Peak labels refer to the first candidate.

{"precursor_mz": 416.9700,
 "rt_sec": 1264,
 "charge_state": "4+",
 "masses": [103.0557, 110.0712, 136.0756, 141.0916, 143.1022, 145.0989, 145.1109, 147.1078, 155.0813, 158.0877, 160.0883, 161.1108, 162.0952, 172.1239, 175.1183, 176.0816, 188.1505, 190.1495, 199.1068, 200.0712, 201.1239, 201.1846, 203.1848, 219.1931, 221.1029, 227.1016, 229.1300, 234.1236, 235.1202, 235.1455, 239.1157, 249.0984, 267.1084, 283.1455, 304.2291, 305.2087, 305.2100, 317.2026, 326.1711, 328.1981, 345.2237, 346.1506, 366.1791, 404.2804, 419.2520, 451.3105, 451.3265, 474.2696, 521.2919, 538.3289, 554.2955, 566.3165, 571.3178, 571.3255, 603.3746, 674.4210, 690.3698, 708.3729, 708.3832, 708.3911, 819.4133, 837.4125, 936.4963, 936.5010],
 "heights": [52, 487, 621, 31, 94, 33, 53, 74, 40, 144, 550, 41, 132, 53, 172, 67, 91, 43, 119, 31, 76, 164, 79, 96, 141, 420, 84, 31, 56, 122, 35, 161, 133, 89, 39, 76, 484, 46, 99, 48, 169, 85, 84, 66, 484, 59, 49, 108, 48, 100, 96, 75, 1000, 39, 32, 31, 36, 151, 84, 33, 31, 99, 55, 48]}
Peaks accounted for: 175.1183 y1, 345.2237 y3, 474.2696 y4, 571.3178 y5, 708.3832 y6, 837.4125 y7, 936.4963 y8, 419.2520 b1, 566.3165 b2, 229.1300 y2-NH3, 328.1981 y3-NH3, 554.2955 y5-NH3, 690.3698 y6-H2O, 819.4133 y7-H2O, 538.3289 a2, 199.1068 int(PE-CO), 227.1016 int(PE), 235.1202 int(HP), 249.0984 int(EH-H2O), 267.1084 int(EH), 326.1711 int(PEV), 110.0712 imm H, 136.0756 imm Y, 305.2100 intact tag
Peptide candidates:
* (+304.21)-NFYVEHPEVAR, probability 0.99
Theoretical neutral mass: 1663.8625 Da | Error: -7.0 ppm | Residues whose order the peaks leave open: V9-A10

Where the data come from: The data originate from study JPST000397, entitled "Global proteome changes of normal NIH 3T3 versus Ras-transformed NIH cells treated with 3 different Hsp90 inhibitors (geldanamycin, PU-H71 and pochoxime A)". Sample origin: Mus musculus. The sample: material: cultured fibroblast cells; time: 24 h treatment; medium: DMEM with 10% fetal bovine serum; mixed in run: normal NIH-3T3 and Ras-transformed NIH-3T3 cells treated with vehicle (DMSO), geldanamycin, PU-H71 or pochoxime A. Proteins were proteolysed with trypsin. Instrument used: TripleTOF 5600.